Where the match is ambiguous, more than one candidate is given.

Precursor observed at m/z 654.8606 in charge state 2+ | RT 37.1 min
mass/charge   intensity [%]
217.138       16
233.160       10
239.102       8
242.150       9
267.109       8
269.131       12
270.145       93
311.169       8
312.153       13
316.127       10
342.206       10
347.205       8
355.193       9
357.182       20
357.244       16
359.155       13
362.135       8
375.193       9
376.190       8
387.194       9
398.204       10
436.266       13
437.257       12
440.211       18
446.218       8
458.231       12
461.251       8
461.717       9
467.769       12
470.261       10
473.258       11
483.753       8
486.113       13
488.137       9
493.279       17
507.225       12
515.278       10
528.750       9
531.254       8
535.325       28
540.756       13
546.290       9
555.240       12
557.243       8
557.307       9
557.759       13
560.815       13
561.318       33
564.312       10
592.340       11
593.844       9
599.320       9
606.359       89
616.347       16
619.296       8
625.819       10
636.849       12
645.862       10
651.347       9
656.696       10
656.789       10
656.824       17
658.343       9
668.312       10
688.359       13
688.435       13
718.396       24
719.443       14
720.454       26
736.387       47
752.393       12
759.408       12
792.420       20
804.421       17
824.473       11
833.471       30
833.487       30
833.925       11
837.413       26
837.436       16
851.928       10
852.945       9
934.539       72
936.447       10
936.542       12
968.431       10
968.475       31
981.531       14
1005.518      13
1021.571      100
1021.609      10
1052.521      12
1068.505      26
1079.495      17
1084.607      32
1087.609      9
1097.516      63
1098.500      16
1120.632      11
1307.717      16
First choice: STVSTNLAVAFAK (prob. 99%)
Molecular formula: C58H97N15O19 | Calculated monoisotopic mass: 1307.7085 Da | Precursor error: -1.4 ppm | Protein match: Iron-sulfur cluster carrier protein (CCNA_02180, A0A0H3CBE0) | Observed mass: 1307.707 Da | Residues whose order the peaks leave open: S1-T2, V9-K13
Assignments: {"y5": 535.325, "y6": 606.359, "y7": 719.443, "y8": 833.487, "y9": 934.539, "y9(2+)": 467.769, "y10": 1021.571, "y11": 1120.632, "y11(2+)": 560.815, "b4": 375.193, "y3-H2O": 347.205, "b3-H2O": 270.145, "b4-H2O": 357.182, "b5-H2O": 458.231, "precursor-H2O(2+)": 645.862, "internal AVA": 242.150}

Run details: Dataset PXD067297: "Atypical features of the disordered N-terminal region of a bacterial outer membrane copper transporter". Sample: Caulobacter vibrioides NA1000. Sample details: strain: NA1000; medium: PYE. Proteolysis: trypsin. Instrument: timsTOF Pro.